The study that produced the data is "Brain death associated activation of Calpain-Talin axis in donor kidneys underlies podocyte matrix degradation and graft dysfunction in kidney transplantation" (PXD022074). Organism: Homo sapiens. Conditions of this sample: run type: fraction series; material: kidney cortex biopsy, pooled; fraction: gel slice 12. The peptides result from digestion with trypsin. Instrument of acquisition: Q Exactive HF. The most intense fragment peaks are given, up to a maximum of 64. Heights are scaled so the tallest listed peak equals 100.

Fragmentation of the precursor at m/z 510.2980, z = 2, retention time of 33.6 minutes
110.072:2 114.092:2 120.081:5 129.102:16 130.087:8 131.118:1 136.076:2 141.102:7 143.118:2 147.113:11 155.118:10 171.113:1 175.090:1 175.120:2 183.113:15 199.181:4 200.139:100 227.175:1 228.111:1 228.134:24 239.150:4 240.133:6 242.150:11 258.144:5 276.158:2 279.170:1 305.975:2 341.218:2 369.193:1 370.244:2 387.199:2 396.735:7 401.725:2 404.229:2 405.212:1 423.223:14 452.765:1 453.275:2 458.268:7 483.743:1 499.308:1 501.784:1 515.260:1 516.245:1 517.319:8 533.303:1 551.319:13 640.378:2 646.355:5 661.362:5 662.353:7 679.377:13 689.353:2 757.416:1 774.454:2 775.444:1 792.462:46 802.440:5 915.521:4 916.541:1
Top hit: NIIQKFEK
Assignment confidence: 99%
Theoretical neutral mass: 1018.5811 Da
Backbone bonds with an ion: 7 of 7
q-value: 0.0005
Protein: Beta-galactosidase (GLB1, P16278)
Position in protein: 352-359
Measured neutral mass: 1018.581 Da
Residues whose order the peaks leave open: none
Ions assigned: 147.113 (y1) | 276.158 (y2) | 423.223 (y3) | 551.319 (y4) | 679.377 (y5) | 792.462 (y6) | 396.735 (y6++) | 453.275 (y7++) | 228.134 (b2) | 341.218 (b3) | 129.102 (y1-H2O) | 130.087 (y1-NH3) | 258.144 (y2-H2O) | 405.212 (y3-H2O) | 533.303 (y4-H2O) | 661.362 (y5-H2O) | 662.353 (y5-NH3) | 774.454 (y6-H2O) | 200.139 (a2) | 501.784 (prec-NH3++) | 199.181 (int(II-CO)) | 227.175 (int(II)) | 242.150 (int(IQ)) | 370.244 (int(IQK)) | 404.229 (int(QKF)) | 120.081 (imm. F)